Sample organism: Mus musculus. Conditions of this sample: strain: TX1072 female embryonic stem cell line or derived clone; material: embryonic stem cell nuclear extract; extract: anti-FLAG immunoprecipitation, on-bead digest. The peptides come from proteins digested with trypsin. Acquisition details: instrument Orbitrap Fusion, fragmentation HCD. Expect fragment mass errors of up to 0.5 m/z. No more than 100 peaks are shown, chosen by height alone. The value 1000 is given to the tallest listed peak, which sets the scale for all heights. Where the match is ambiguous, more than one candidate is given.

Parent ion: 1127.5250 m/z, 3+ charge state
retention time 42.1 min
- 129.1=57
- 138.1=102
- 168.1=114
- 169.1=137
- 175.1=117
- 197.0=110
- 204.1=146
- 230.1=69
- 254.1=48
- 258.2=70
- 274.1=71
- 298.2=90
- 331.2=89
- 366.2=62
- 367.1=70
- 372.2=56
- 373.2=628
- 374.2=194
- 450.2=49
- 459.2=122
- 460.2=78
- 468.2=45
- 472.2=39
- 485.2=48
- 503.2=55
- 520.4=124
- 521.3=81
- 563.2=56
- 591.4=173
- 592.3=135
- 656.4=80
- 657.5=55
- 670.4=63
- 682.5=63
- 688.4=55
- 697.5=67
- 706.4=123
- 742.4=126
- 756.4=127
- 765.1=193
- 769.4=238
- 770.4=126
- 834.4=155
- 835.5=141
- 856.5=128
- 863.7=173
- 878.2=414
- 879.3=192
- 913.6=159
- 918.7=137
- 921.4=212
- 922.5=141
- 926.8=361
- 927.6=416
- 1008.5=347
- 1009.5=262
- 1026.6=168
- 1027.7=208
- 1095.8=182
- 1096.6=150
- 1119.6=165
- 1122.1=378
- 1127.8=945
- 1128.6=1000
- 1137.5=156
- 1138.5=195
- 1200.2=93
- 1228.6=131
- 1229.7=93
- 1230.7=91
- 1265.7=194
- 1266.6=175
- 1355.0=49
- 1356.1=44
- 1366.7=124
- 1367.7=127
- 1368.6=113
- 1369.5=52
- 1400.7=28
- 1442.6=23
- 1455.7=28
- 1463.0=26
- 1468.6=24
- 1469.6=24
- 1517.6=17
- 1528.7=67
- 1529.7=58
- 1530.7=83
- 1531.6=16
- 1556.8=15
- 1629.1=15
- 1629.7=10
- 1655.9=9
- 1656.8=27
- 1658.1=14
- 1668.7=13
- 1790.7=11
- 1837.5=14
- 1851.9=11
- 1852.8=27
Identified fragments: 373.2 -> y3; 520.4 -> y4; 591.4 -> y5; 706.4 -> y6; 834.4 -> y8; 921.4 -> y9; 1008.5 -> y10; 1137.5 -> y11; 1265.7 -> y12; 1366.7 -> y13; 1655.9 -> y16; 878.2 -> y17(2+); 1851.9 -> y18; 926.8 -> y18(2+); 331.2 -> b3; 459.2 -> b4; 230.1 -> b4(2+); 670.4 -> b6; 769.4 -> b7; 856.5 -> b8; 913.6 -> b9; 1026.6 -> b10; 1228.6 -> b12; 1400.7 -> b14; 863.7 -> b17(2+); 258.2 -> y2-H2O; 688.4 -> y6-H2O; 1119.6 -> y11-H2O; 1096.6 -> b11-NH3; 175.1 -> b2 or y1; 374.2 -> y3+i; 770.4 -> b7+i; 922.5 -> y9+i; 1229.7 -> b12+i; 1266.6 -> y12+i; 1367.7 -> y13+i
Proposed peptide: SSRQPNVSGLSDN(deam)GEPVTSTTQESSGADAFPTR
Confidence in the match: 45%
Next best: SSRQPNVSGLSDNGEPVTSTTQ(deam)ESSGADAFPTR (30%); none of these (25%)
Precursor neutral mass: 3379.553 Da